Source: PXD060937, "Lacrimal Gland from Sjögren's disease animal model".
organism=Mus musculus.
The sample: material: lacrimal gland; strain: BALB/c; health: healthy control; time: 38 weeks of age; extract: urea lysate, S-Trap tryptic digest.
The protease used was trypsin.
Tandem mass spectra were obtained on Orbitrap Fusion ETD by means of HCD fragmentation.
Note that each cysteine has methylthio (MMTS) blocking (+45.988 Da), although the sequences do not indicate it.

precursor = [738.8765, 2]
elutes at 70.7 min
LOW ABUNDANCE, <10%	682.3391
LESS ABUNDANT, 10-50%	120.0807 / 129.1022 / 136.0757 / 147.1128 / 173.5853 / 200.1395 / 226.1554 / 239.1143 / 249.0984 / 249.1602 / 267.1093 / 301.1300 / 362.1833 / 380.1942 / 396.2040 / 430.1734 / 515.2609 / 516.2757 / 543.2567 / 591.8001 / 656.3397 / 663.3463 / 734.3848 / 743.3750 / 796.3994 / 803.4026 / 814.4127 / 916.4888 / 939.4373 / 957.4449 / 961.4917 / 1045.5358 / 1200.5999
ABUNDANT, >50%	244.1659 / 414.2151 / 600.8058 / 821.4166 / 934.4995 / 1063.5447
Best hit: LYHELSAFNGTPK 99%
Modified residues: none
Monoisotopic mass: 1475.7409 Da
Matched intensity: 94%
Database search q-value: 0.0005
Taxon: Mus musculus
Neutral mass: 1475.738 Da
Cleavage: one end was not made by the enzyme
Matched peaks: 147.1128 [y1 +K] | 244.1659 [y2 +P] | 516.2757 [y5 +NGT] | 663.3463 [y6 +F] | 734.3848 [y7 +A] | 821.4166 [y8 +S] | 934.4995 [y9 +L] | 1063.5447 [y10 +E] | 1200.5999 [y11 +H] | 600.8058 [y11^2] | 682.3391 [y12^2 +Y] | 414.2151 [b3 +LYH] | 543.2567 [b4 +E] | 656.3397 [b5 +L] | 743.3750 [b6 +S] | 814.4127 [b7 +A] | 129.1022 [y1-H2O] | 226.1554 [y2-H2O] | 803.4026 [y8-H2O] | 916.4888 [y9-H2O] | 1045.5358 [y10-H2O] | 591.8001 [y11-H2O^2] | 396.2040 [b3-H2O] | 796.3994 [b7-H2O] | 249.1602 [a2] | 515.2609 [a4] | 239.1143 [int(HE-CO)] | 249.0984 [int(HE-H2O)] | 267.1093 [int(HE)] | 301.1300 [int(YH)] | 362.1833 [int(HEL-H2O)] | 380.1942 [int(HEL)] | 430.1734 [int(YHE)] | 120.0807 [imm. F] | 136.0757 [imm. Y]